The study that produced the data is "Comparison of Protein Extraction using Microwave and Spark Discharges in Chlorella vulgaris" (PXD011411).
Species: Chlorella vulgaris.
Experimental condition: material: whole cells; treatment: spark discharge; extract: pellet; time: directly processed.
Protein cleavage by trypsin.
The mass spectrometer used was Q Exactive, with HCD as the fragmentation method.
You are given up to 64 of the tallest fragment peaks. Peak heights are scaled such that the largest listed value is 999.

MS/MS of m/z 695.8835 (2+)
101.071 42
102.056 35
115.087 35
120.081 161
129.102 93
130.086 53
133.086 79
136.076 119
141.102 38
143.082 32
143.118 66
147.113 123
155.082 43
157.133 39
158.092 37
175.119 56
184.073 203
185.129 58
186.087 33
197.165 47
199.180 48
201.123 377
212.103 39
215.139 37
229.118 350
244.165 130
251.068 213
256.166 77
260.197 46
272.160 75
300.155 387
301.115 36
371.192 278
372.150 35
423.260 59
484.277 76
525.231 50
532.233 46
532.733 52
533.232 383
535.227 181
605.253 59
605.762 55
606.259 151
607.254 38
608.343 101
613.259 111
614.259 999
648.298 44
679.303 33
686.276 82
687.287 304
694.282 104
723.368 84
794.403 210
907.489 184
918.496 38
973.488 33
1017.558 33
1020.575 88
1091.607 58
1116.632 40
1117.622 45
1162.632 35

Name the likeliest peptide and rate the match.
1. DLAALIADGQYLK [99%]

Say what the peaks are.
b3 (300.155), a2 (201.123), b2 (229.118), b4 (371.192), y7 (794.403), y8 (907.489), y1 (147.113), imm Y (136.076), y5 (608.343), y1-H2O (129.102), y9 (1020.575), y6 (723.368), LAA internal (256.166), b5 (484.277), a3 (272.160), y3 (423.260), y10 (1091.607), y1-NH3 (130.086), y2 (260.197), imm Q (101.071), DGQ internal (301.115), ADGQ internal (372.150)

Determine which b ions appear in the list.
b2, b3, b4 and b5.

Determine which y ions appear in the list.
y1, y2, y3, y5, y6, y7, y8, y9 and y10.